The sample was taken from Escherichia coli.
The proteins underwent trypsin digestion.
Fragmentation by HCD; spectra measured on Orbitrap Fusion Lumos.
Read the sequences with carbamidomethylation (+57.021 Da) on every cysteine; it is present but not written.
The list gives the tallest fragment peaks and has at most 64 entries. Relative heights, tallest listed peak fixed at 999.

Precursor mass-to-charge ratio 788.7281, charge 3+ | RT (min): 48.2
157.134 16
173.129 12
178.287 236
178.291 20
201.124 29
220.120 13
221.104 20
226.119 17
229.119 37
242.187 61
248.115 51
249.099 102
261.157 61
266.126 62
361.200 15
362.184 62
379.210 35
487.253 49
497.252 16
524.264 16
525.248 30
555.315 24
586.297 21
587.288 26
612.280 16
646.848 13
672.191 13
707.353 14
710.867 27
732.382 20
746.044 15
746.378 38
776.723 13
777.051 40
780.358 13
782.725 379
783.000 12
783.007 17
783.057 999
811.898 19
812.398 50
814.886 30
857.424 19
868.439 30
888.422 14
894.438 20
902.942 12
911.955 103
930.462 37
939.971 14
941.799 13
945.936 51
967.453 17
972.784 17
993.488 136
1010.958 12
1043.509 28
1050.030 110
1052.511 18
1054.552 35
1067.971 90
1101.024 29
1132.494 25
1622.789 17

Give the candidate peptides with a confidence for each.
QHLYSISDEQLRPYFPENK (0.99)

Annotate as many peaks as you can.
261.157	y2 +NK
487.253	y4 +PE
894.438	y7 +PYF
710.867	y11(2+)
1622.789	y13 +SD
811.898	y13(2+)
868.439	y14(2+) +I
911.955	y15(2+) +S
993.488	y16(2+) +Y
1050.030	y17(2+) +L
746.044	y18(3+) +H
266.126	b2 +QH
379.210	b3 +L
1052.511	b17(2+)
780.358	y6-NH3
902.942	y15-H2O(2+)
248.115	b2-H2O
249.099	b2-NH3
361.200	b3-H2O
362.184	b3-NH3
524.264	b4-H2O
525.248	b4-NH3
612.280	b5-NH3
812.398	b7-NH3
857.424	b14-NH3(2+)
930.462	b15-H2O(2+)
1043.509	b17-H2O(2+)
1101.024	b18-NH3(2+)
782.725	precursor-H2O(3+)
783.057	precursor-NH3(3+)
173.129	internal SI-CO
201.124	internal SI
746.378	y18(3+) iso1